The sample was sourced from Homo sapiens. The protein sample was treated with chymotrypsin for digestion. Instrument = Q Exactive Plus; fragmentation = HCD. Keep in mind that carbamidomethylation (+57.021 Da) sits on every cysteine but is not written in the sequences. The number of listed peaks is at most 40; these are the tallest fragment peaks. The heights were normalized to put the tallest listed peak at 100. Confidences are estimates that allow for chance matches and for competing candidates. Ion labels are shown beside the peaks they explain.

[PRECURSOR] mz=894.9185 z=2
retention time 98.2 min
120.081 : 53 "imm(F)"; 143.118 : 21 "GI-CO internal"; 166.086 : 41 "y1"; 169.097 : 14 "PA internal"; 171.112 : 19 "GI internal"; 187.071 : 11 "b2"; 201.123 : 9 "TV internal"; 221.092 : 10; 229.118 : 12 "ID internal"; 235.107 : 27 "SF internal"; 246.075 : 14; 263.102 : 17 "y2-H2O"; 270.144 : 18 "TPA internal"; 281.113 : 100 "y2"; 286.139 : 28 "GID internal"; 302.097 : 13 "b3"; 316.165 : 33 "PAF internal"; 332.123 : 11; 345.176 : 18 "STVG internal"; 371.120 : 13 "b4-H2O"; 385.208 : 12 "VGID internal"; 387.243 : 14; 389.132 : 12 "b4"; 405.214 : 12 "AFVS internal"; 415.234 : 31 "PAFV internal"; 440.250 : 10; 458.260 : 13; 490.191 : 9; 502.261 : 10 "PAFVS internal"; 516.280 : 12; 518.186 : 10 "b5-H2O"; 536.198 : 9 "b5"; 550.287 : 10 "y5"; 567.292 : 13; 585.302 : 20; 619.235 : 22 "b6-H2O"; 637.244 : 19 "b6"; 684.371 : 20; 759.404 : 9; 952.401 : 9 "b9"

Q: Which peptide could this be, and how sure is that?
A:
- ADDSFTPAFVSTVGIDF	firm